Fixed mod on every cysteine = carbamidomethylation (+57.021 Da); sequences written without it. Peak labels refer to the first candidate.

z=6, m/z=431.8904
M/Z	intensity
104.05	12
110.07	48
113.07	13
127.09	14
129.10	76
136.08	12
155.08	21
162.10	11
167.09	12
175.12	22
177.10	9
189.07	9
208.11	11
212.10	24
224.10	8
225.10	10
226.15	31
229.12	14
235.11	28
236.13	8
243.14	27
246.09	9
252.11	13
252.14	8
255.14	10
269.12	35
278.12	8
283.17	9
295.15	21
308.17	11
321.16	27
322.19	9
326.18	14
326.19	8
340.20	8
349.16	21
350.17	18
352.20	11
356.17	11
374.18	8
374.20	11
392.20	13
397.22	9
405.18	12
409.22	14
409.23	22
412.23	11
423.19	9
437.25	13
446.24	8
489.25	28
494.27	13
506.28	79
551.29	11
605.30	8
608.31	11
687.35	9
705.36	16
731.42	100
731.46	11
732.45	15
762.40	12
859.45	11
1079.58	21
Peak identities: immonium M at 104.05, immonium H at 110.07, b3-H2O++ at 113.07, y1 at 175.12, int. PGG at 212.10, b5++ at 236.13, b3 at 243.14, int. GGH at 252.11, int. PGGG at 269.12, y2-NH3 at 295.15, int. GGPK at 340.20, int. PGGH at 349.16, b4-H2O at 356.17, y3-NH3 at 392.20, y3 at 409.23, int. PGGGPG at 423.19, int. PGGPK at 437.25, y4-NH3 at 489.25, int. PKPGGG at 494.27, y4 at 506.28, y6 at 731.42, y10 at 1079.58
Rank 1: GGKMPGGPKPGGGPGM[+15.9949]GAPGGHPKPPHR
Confidence: moderate
Other candidates: GGKM[+15.9949]PGGPKPGGGPGMGAPGGHPKPPHR [very low]
The fragments leave the site open.
Source protein: Splicing factor, proline- and glutamine-rich (Sfpq, Q8VIJ6) | Protein positions: 201-228

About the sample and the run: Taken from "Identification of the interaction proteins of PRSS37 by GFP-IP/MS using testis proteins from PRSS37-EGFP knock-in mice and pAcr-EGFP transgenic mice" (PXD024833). Organism of origin: Mus musculus. The sample: material: testis; genotype: PRSS37-EGFP knock-in heterozygous; extract: anti-GFP immunoprecipitation. Enzyme used for proteolysis: trypsin. MS used: TripleTOF 5600.